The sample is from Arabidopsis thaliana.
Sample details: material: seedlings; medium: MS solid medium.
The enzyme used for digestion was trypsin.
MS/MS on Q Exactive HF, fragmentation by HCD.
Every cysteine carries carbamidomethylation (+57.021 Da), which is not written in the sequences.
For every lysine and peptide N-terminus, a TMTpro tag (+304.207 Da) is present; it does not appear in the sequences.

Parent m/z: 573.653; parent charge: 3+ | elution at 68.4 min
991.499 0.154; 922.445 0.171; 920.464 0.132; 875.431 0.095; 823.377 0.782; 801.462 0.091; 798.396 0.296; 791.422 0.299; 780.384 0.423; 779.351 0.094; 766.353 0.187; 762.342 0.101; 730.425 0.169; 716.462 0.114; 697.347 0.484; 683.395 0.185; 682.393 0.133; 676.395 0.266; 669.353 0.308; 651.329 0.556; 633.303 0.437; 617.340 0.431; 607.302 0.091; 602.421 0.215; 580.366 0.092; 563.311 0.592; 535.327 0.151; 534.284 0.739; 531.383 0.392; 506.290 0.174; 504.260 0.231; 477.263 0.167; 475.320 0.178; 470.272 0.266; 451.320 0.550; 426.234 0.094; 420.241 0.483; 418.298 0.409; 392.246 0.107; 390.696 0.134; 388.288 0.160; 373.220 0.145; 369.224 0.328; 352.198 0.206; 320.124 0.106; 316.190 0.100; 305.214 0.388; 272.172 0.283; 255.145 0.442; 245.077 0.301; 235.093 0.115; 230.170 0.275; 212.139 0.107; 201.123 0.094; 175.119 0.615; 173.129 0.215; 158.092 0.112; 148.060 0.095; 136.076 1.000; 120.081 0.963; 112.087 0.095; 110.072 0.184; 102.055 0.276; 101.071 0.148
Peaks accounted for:
175.12 y(1)
633.30 y(5)
762.34 y(6)
875.43 y(7)
651.33 y(11)(2+)
418.30 b(1)
531.38 b(2)
602.42 b(3)
716.46 b(4)
158.09 y(1)-17
101.07 imm Q
102.06 imm E
112.09 imm R-17
305.21 tag ion
Top candidate: LLANQLEPMTER [almost certain]
Modified residues: only the fixed ones | Theoretical neutral mass: 1717.9357 Da | Explained intensity: 22% | Backbone bonds with an ion: 8 of 11 | Order not shown by the fragments: P8-E11
Likely co-fragmented peptide: SNGIDEALFTPPR, charge 3, m/z 574.31; its peaks: y(2) 272.17, y(3) 369.22, y(4) 470.27, b(2) 506.29, b(3) 563.31, y(5) 617.34, b(4) 676.40, y(6) 730.43, b(5) 791.42, y(7) 801.46, b(6) 920.46, b(7) 991.50